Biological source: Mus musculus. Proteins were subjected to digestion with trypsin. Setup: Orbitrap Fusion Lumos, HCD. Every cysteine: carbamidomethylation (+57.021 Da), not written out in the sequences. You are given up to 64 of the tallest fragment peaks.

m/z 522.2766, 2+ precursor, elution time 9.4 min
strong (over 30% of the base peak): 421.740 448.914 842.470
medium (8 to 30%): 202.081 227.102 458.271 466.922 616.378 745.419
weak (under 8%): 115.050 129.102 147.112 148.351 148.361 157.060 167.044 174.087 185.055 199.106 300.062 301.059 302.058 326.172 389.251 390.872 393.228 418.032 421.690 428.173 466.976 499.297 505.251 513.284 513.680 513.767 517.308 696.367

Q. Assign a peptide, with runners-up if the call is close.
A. SNPEVQK(+114.04)K
Confidence in the match: high, 99%

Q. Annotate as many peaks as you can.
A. {"y1": 147.11, "y2": 389.25, "y3": 517.31, "y4": 616.38, "y5": 745.42, "y6": 842.47, "y6^2": 421.74, "b2": 202.08, "b4": 428.17, "y1-H2O": 129.10, "y3-H2O": 499.30, "b2-NH3": 185.06, "a2": 174.09, "p-NH3^2": 513.77, "internal-PE-CO": 199.11, "internal-PE": 227.10, "internal-PEV": 326.17, "internal-PEVQK(+114.04)": 696.37}

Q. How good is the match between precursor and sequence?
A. From the calculated m/z, 522.2776, an error of -2.0 ppm follows.

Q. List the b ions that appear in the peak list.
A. b2 and b4.

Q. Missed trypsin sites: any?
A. Zero missed sites.